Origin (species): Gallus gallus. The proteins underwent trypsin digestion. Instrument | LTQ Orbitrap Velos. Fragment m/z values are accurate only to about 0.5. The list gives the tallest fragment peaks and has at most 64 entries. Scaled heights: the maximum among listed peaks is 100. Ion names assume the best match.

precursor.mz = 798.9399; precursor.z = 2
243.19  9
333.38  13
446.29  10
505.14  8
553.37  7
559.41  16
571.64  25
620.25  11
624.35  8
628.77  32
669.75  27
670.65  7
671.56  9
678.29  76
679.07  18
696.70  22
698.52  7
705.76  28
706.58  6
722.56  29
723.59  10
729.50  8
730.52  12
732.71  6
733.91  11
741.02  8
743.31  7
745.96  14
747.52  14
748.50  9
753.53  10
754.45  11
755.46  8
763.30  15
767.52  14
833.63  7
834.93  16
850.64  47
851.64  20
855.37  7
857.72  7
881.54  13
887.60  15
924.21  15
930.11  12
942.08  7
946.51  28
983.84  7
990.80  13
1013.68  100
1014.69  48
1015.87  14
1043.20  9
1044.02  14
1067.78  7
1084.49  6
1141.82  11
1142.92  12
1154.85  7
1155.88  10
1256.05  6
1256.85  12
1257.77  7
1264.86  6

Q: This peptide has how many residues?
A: Length: 13 residues.

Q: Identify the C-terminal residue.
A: R = arginine.

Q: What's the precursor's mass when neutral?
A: With 1.00728 as the proton mass, (m/z − 1.00728) × 2 = 1595.865 Da.

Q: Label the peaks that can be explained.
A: 333.38: y3 +TGR, 446.29: y4 +I, 559.41: y5 +L, 722.56: y6 +Y, 850.64: y7 +Q, 1013.68: y8 +Y, 1141.82: y9 +K, 571.64: y9(2+), 628.77: y10(2+) +N, 678.29: y11(2+) +V, 243.19: b2 +LE, 747.52: b6, 1264.86: b10, 833.63: y7-17, 729.50: b6-18, 730.52: b6-17, 857.72: b7-18, 723.59: y6 iso1, 748.50: b6 iso1, 851.64: y7 iso1, 1014.69: y8 iso1

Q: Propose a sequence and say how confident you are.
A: LEVNKYQYLITGR (very high)

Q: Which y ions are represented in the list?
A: y3, y4, y5, y6, y7, y8, y9, y10 and y11.

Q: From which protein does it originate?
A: Metalloproteinase inhibitor 3 (TIMP3, P26652), residues 96 to 108.

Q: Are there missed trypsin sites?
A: No cut occurred after K5, so the count is 1.

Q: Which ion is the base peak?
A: Identity of m/z 1013.68: y8 - the last 8 residues (YQYLITGR), charge 1+.